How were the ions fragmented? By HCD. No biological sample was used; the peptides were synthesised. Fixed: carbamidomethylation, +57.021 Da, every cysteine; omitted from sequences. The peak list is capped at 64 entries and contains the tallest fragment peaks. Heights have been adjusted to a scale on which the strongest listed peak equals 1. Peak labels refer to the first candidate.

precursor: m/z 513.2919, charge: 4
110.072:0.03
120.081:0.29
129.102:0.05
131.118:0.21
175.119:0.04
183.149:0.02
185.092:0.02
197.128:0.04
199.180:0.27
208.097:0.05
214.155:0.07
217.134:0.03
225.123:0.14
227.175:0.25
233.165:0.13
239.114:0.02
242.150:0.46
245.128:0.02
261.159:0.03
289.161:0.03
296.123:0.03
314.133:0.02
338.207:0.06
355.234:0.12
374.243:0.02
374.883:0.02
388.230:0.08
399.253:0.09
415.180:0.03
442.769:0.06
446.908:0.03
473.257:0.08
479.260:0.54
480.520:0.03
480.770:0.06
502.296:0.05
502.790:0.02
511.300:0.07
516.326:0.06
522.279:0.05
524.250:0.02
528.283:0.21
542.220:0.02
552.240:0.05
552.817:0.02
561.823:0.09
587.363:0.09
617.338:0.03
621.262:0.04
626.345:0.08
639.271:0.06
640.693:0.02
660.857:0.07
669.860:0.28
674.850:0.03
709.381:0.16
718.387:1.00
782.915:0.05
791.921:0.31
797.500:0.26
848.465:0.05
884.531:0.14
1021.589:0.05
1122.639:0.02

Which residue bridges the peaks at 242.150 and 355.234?
Observed 113.084, residue mass 113.084, matched to leucine or isoleucine (L/I).

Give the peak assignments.
y1+ +R (175.12) | y2+ +N (289.16) | y3+ +V (388.23) | y4+ +K (516.33) | y5+ +A (587.36) | y7+ +PL (797.50) | y7++ (399.25) | y8+ +S (884.53) | y8++ (442.77) | y9+ +H (1021.59) | y9++ (511.30) | y10+ +T (1122.64) | y10++ (561.82) | y10+++ (374.88) | y11++ +E (626.35) | y12++ +S (669.86) | y12+++ (446.91) | y13++ +P (718.39) | y13+++ (479.26) | y14++ +F (791.92) | y14+++ (528.28) | y15++ +L (848.47) | b2+ +LQ (242.15) | b3+ +L (355.23) | y9-H2O++ (502.30) | y9-NH3++ (502.79) | y10-H2O++ (552.82) | y11-H2O++ (617.34) | y12-H2O++ (660.86) | y13-H2O++ (709.38) | y14-H2O++ (782.92) | b2-NH3+ (225.12) | b3-NH3+ (338.21) | a2+ (214.16) | int PS (185.09) | int LL-CO (199.18) | int FP-CO (217.13) | int LL (227.18) | int LF-CO (233.17) | int TH (239.11) | int FP (245.13) | int LF (261.16) | int PSE-H2O (296.12) | int PSE (314.13) | int LLF (374.24) | int PSET (415.18) | int PSETH (552.24) | int PSETHS (639.27) | immonium H (110.07) | immonium F (120.08)

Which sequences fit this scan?
LQLLFPSETHSPLAKVNR - 0.99